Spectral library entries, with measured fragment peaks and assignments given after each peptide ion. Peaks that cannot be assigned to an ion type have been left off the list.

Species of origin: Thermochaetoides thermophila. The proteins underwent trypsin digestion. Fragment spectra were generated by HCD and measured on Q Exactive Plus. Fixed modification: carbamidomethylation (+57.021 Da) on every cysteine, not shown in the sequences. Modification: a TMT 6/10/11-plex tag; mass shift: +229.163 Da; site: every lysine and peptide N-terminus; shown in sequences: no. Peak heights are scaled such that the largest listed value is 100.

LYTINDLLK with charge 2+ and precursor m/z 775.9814
BEGIN PEAKS
mz 136.08 intens 21.8 immonium Y
mz 230.17 intens 100.0 cleaved tag
mz 315.26 intens 23.7 a1+
mz 343.25 intens 55.1 b1+
mz 376.27 intens 76.0 y1+
mz 489.36 intens 21.3 y2+
mz 506.32 intens 25.5 b2+
mz 602.44 intens 45.3 y3+
mz 607.37 intens 24.6 b3+
mz 720.45 intens 16.9 b4+
mz 766.98 intens 16.2 precursor-H2O++
mz 767.47 intens 20.5 precursor-NH3++
mz 831.51 intens 29.5 y5+
mz 944.59 intens 15.7 y6+
mz 949.52 intens 57.9 b6+
mz 1045.65 intens 23.1 y7+
mz 1062.60 intens 24.6 b7+
mz 1208.71 intens 37.0 y8+
END PEAKS
Confidence in the match: confident, 99%

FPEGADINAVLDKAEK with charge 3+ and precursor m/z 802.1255
BEGIN PEAKS
mz 230.17 intens 73.8 cleaved tag
mz 349.24 intens 31.8 a1+
mz 376.27 intens 23.2 y1+
mz 377.24 intens 70.4 b1+
mz 467.31 intens 54.7 y4++
mz 470.19 intens 10.8 int PEGAD
mz 505.32 intens 8.1 y2+
mz 576.35 intens 13.2 y3+
mz 581.36 intens 11.6 y6++
mz 603.33 intens 10.8 b3+
mz 630.90 intens 9.8 y7++
mz 723.44 intens 12.0 y9++
mz 779.98 intens 27.3 y10++
mz 796.12 intens 10.1 precursor-H2O+++
mz 846.42 intens 44.5 b6+
mz 901.52 intens 17.3 y13++
mz 933.61 intens 17.7 y4+
mz 959.50 intens 9.1 b7+
mz 1014.57 intens 100.0 y15++
mz 1048.64 intens 15.5 y5+
mz 1073.54 intens 8.4 b8+
mz 1144.58 intens 9.2 b9+
mz 1161.72 intens 22.5 y6+
mz 1471.76 intens 15.1 b12+
END PEAKS
Confidence in the match: confident, 99%

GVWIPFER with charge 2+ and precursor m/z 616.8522
BEGIN PEAKS
mz 120.08 intens 10.2 immonium F
mz 175.12 intens 59.9 y1+
mz 217.13 intens 7.2 int PF-CO
mz 230.17 intens 27.1 cleaved tag
mz 245.13 intens 8.8 int PF
mz 287.13 intens 6.5 y2-NH3+
mz 287.19 intens 13.9 b1+
mz 358.26 intens 14.5 a2+
mz 374.17 intens 11.2 int PFE
mz 386.26 intens 30.9 b2+
mz 531.26 intens 38.0 y4-NH3+
mz 544.34 intens 9.6 a3+
mz 548.28 intens 32.2 y4+
mz 572.34 intens 75.0 b3+
mz 607.85 intens 5.6 precursor-H2O++
mz 657.43 intens 17.8 a4+
mz 661.37 intens 10.6 y5+
mz 685.42 intens 100.0 b4+
mz 847.44 intens 29.1 y6+
mz 929.54 intens 12.0 b6+
mz 946.51 intens 9.2 y7+
mz 1058.58 intens 13.9 b7+
END PEAKS
Confidence in the match: confident, 99%

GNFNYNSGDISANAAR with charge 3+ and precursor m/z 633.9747
BEGIN PEAKS
mz 120.08 intens 11.8 immonium F
mz 136.08 intens 51.3 immonium Y
mz 175.12 intens 11.9 y1+
mz 201.12 intens 4.9 int IS
mz 202.08 intens 4.9 int NS
mz 230.17 intens 7.8 cleaved tag
mz 260.09 intens 6.5 int SGD
mz 278.11 intens 5.8 int NY
mz 317.19 intens 4.1 y3+
mz 401.23 intens 30.9 b2+
mz 431.24 intens 12.1 y4+
mz 502.27 intens 25.5 y5+
mz 520.31 intens 11.8 a3+
mz 548.30 intens 38.4 b3+
mz 572.28 intens 3.9 y6-NH3+
mz 589.30 intens 97.2 y6+
mz 662.35 intens 100.0 b4+
mz 702.39 intens 40.9 y7+
mz 797.41 intens 12.7 a5+
mz 817.42 intens 16.9 y8+
mz 825.41 intens 27.5 b5+
mz 874.44 intens 30.6 y9+
mz 939.45 intens 9.6 b6+
mz 961.47 intens 25.4 y10+
mz 1058.49 intens 4.7 y11-NH3+
mz 1075.51 intens 10.0 y11+
mz 1181.51 intens 8.7 b9-NH3+
mz 1198.53 intens 10.0 b9+
END PEAKS
Confidence in the match: confident, 99%